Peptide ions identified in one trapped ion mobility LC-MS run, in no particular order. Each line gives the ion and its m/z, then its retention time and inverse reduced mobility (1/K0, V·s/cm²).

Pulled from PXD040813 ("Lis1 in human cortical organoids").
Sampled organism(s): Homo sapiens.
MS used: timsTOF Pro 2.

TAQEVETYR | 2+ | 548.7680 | 11.6 min | 0.847
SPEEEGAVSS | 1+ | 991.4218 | 11.4 min | 1.315
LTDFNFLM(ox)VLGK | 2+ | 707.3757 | 80.0 min | 0.951
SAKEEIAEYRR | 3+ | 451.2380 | 9.5 min | 0.741
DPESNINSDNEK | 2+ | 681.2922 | 10.2 min | 0.910
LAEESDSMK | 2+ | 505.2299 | 9.3 min | 0.817
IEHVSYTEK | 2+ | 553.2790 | 9.4 min | 0.855
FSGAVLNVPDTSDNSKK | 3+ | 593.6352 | 36.2 min | 0.786
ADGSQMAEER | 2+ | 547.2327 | 6.8 min | 0.820
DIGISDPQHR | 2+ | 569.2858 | 17.4 min | 0.871
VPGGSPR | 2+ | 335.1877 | 1.9 min | 0.665
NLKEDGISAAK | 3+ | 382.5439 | 10.6 min | 0.713
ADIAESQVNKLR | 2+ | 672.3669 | 23.1 min | 0.975
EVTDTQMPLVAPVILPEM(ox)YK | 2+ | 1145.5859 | 76.5 min | 1.194
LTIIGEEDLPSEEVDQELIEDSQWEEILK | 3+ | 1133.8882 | 100.9 min | 1.056
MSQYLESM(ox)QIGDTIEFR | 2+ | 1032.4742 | 59.3 min | 1.145
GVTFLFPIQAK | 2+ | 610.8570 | 67.6 min | 0.863
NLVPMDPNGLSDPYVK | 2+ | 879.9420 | 60.2 min | 1.061
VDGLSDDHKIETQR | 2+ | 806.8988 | 15.3 min | 0.989